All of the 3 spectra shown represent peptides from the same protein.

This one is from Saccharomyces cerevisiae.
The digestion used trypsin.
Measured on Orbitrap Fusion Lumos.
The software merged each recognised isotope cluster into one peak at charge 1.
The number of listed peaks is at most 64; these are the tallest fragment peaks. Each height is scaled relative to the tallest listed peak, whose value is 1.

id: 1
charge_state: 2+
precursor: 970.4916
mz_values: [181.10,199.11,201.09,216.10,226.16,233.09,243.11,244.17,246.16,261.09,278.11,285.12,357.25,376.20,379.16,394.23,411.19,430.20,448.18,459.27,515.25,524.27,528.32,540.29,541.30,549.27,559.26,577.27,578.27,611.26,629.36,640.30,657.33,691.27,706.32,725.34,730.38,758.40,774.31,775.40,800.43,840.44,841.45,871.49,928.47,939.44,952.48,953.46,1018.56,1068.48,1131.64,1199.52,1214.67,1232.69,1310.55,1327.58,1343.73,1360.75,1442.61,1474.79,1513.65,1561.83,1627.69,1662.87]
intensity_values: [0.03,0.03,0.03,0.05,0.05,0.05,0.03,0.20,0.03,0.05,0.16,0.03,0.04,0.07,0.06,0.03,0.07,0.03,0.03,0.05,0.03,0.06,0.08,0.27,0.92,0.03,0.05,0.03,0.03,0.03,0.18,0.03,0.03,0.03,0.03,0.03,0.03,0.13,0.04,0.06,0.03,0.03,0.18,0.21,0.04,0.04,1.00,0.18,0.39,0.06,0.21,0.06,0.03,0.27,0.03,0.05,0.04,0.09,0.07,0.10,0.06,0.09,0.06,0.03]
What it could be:
- YNTSNQTLFLETGNLPK: 0.99
Peaks accounted for: 244.17 (y2), 357.25 (y3), 528.32 (y5), 629.36 (y6), 758.40 (y7), 871.49 (y8), 1018.56 (y9), 1131.64 (y10), 1232.69 (y11), 1360.75 (y12), 1474.79 (y13), 1561.83 (y14), 1662.87 (y15), 278.11 (b2), 379.16 (b3), 226.16 (y2-H2O), 1214.67 (y11-H2O), 1343.73 (y12-NH3), 261.09 (b2-NH3), 448.18 (b4-H2O), 691.27 (b6-NH3)

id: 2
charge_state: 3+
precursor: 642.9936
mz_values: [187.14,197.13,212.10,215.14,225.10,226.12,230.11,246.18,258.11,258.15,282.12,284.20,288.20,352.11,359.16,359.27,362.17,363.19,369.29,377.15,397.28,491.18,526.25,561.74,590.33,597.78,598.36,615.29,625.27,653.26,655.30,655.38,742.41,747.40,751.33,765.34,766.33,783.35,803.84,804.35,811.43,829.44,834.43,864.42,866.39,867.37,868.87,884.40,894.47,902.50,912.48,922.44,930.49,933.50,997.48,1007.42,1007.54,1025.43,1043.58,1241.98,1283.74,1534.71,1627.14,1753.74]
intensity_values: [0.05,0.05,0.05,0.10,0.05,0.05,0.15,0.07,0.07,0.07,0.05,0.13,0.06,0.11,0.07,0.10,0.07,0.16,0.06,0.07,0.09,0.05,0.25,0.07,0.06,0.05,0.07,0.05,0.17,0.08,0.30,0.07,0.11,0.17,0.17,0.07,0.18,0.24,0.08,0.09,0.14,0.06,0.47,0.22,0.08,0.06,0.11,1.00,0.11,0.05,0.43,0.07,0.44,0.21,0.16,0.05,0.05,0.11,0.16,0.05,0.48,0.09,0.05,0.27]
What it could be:
- KLLNEGSSTITQEYSEK: 0.99
Peaks accounted for: 363.19 (y3), 526.25 (y4), 655.30 (y5), 783.35 (y6), 884.40 (y7), 997.48 (y8), 598.36 (b5), 655.38 (b6), 742.41 (b7), 829.44 (b8), 930.49 (b9), 1043.58 (b10), 258.15 (y2-H2O), 765.34 (y6-H2O), 766.33 (y6-NH3), 866.39 (y7-H2O), 867.37 (y7-NH3), 811.43 (b8-H2O), 912.48 (b9-H2O), 902.50 (a9), 187.14 (TI-CO internal), 197.13 (TI-H2O internal), 212.10 (TQ-H2O internal), 215.14 (TI internal), 230.11 (TQ internal), 258.11 (QE internal), 359.16 (TQE internal)

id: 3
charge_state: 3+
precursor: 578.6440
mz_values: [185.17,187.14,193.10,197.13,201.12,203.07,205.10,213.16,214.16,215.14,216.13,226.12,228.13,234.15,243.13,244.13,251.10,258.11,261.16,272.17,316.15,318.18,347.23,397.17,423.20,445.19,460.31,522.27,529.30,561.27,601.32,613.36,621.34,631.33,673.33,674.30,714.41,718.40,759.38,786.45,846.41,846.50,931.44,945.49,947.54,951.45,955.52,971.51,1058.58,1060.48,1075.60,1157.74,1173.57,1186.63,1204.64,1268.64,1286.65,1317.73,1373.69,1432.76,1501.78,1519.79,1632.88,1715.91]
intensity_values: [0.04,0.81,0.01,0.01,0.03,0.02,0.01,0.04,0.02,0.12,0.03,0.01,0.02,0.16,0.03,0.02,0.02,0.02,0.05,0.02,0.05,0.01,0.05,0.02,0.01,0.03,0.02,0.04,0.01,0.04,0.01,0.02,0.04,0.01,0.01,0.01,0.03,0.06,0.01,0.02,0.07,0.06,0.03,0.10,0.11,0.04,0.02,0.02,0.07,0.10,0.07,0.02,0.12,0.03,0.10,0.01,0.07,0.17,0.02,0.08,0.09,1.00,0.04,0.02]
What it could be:
- TISDLEQTKEEIISK: 0.99
Peaks accounted for: 234.15 (y2), 347.23 (y3), 460.31 (y4), 718.40 (y6), 846.50 (y7), 947.54 (y8), 1075.60 (y9), 1204.64 (y10), 1317.73 (y11), 1432.76 (y12), 1519.79 (y13), 1632.88 (y14), 215.14 (b2), 216.13 (y2-H2O), 1058.58 (y9-NH3), 529.30 (y9-H2O++), 1186.63 (y10-H2O), 1501.78 (y13-H2O), 197.13 (b2-H2O), 187.14 (a2), 201.12 (IS internal), 203.07 (SD internal), 243.13 (LE internal), 258.11 (EQ internal), 316.15 (ISD internal), 445.19 (SDLE internal)

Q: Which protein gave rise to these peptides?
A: Intracellular protein transport protein USO1 (USO1, P25386).